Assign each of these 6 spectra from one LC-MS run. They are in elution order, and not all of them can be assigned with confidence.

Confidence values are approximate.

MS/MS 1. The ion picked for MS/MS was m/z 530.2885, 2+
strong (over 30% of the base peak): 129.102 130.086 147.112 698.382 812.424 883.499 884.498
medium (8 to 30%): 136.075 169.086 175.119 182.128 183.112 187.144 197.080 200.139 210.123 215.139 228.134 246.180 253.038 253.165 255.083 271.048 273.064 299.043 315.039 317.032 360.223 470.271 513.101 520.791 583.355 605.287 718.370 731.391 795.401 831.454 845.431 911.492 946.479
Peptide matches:
  ITNGEEVAVK, 99%
Calculated monoisotopic mass: 1058.5608 Da | Taxon: Homo sapiens | Residues whose order the peaks leave open: G4-A8
Fragment ions: y1-H2O+ = 129.102; y1-NH3+ = 130.086; y1+ = 147.112; a2+ = 187.144; b2+ = 215.139; y2+ = 246.180; y7+ = 731.391; y8+ = 845.431; y9+ = 946.479

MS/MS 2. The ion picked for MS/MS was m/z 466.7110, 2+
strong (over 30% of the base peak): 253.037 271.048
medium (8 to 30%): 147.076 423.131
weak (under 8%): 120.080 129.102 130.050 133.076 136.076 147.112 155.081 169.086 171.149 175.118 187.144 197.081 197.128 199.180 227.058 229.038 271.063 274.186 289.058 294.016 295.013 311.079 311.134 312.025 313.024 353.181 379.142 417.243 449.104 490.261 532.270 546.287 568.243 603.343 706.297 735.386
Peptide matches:
  KYEM[Oxidation]FAQ, 40%
  something unlisted, 60%
Fragment ions: immonium F = 120.080; y1-NH3+ = 130.050; immonium Y = 136.076; y1+ = 147.076; b4+ = 568.243

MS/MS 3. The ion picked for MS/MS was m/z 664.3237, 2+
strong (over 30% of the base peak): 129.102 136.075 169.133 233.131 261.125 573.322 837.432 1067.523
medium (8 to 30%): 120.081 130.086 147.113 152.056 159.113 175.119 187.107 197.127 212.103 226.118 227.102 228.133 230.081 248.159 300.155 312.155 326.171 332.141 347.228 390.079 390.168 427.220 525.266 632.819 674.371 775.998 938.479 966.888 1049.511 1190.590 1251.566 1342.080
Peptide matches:
  M[Oxidation]LETYTPEVTK, 99%
Calculated monoisotopic mass: 1326.6377 Da | Taxon: Homo sapiens | Residues whose order the peaks leave open: M1-L2, P7-E8
Fragment ions: y1-H2O+ = 129.102; y1-NH3+ = 130.086; immonium Y = 136.075; y1+ = 147.113; b2-CH4SO+ = 197.127; internal PE = 227.102; a2+ = 233.131; y2+ = 248.159; b2+ = 261.125; b3-CH4SO+ = 326.171; y3+ = 347.228; b3+ = 390.168; b4-CH4SO+ = 427.220; y5+ = 573.322; y6+ = 674.371; y7+ = 837.432; y8+ = 938.479; y9-H2O+ = 1049.511; y9+ = 1067.523

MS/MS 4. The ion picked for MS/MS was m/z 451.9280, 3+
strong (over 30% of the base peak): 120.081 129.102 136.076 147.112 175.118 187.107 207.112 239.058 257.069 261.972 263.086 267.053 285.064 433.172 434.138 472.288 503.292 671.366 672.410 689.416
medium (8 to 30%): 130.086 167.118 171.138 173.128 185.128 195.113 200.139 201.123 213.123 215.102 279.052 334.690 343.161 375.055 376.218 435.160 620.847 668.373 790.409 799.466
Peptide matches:
  IGDGLVKPEALNK, 90%
Calculated monoisotopic mass: 1352.7664 Da | Taxon: Homo sapiens | Residues whose order the peaks leave open: G2-G4, L5-V6, P8-N12
Fragment ions: y1-H2O+ = 129.102; y1-NH3+ = 130.086; y1+ = 147.112; b4+ = 343.161; y12++ = 620.847; y6+ = 671.366; y7+ = 799.466

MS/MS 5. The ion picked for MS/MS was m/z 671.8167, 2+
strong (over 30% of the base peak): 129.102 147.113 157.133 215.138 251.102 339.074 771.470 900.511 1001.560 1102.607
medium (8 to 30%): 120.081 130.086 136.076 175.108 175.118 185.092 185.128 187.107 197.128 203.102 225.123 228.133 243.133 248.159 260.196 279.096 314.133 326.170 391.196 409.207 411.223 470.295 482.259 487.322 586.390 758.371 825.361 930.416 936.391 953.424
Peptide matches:
  AINNGDFEAYTK, 98%
Calculated monoisotopic mass: 1341.6201 Da | Residues whose order the peaks leave open: A1-I2, G5-D6, F7-E8
Fragment ions: immonium F = 120.081; y1-H2O+ = 129.102; y1-NH3+ = 130.086; immonium Y = 136.076; y1+ = 147.113; a2+ = 157.133; b2+ = 185.128; y2+ = 248.159; y3+ = 411.223; y4+ = 482.259; y6+ = 758.371; y8+ = 930.416

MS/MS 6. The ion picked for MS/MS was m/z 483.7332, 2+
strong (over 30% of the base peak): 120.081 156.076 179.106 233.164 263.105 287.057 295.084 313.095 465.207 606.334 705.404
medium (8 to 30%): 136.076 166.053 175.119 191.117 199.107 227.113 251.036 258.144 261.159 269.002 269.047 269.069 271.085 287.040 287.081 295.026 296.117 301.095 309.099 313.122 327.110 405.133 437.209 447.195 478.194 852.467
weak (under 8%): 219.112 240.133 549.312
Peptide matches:
  AFDSGIIPM[Oxidation], 99%
Calculated monoisotopic mass: 965.4528 Da | Taxon: Homo sapiens | Residues whose order the peaks leave open: A1-F2, D3-G5
Fragment ions: immonium F = 120.081; y1+ = 166.053; a2+ = 191.117; y2-CH4SO+ = 199.107; b2+ = 219.112; internal SGI-H2O = 240.133; internal SGI = 258.144; y2+ = 263.105; b5+ = 478.194

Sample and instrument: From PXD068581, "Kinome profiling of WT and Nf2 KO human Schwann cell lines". The sample originates from Homo sapiens. For digestion, trypsin was used. Fragmentation by HCD; spectra measured on Q Exactive HF.